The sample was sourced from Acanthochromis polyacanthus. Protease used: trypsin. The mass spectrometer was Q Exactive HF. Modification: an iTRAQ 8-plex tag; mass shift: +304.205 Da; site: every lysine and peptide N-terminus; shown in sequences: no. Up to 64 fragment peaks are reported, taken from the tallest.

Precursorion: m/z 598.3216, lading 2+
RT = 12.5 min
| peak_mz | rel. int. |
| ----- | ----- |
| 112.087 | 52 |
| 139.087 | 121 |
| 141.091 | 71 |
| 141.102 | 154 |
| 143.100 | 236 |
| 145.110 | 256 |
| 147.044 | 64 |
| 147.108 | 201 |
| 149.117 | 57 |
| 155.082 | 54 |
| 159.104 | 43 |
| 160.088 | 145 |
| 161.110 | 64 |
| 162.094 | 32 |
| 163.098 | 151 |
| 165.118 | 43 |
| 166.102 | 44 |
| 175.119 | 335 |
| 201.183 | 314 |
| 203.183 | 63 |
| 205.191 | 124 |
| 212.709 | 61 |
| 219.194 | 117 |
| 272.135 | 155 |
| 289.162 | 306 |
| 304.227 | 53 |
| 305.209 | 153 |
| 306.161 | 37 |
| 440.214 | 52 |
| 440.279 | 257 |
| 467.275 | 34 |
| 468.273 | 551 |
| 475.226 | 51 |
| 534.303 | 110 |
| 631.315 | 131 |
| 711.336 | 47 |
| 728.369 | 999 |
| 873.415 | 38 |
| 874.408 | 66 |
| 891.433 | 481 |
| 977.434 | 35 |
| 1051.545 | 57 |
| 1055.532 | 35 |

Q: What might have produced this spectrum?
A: YPGVGENR, 0.99

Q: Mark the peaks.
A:
y1	175.12
y2	289.16
y4	475.23
y6	631.32
y7	728.37
b1	468.27
y2-NH3	272.14
y7-NH3	711.34
a1	440.28
internal PG	155.08
internal PGVGE	440.21
R-NH3 immonium	112.09

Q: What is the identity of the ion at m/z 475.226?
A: You are looking at y4 at m/z 475.226, which corresponds to the last 4 residues (GENR), charge 1+.